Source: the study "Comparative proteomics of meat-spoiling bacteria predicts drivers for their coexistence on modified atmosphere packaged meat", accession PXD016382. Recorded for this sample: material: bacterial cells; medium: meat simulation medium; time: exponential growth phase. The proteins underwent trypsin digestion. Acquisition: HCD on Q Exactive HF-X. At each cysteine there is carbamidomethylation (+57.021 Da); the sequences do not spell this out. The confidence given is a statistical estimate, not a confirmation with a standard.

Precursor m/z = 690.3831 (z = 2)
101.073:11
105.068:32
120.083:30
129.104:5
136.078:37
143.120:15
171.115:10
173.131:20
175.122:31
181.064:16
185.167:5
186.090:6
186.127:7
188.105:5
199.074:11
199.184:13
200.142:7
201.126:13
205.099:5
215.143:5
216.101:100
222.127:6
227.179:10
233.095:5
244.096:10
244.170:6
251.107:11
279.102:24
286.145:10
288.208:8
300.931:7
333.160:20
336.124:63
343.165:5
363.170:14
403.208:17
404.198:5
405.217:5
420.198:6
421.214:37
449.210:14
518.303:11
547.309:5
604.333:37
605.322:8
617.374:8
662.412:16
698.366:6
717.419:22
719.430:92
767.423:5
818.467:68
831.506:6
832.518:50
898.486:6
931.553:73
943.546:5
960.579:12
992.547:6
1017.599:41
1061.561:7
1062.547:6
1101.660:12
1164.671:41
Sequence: YDGIITLGCVIR, probability 99%
Modifications: only the fixed ones | Elemental formula: C61H102N16O18S | Error: +17.2 ppm | Share of listed intensity explained: 37% | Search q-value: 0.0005 | Organism: Brochothrix thermosphacta | Order taken from the database: Y1-D2, C9-V10
Matched peaks:
mz,ion
931.553,y8
818.467,y7
336.124,b3
604.333,y5
421.214,a4
136.078,imm. Y
175.122,y1
279.102,b2
717.419,y6
449.210,b4
1101.660,y10
251.107,a2
286.145,int(DGI)
288.208,y2
547.309,y4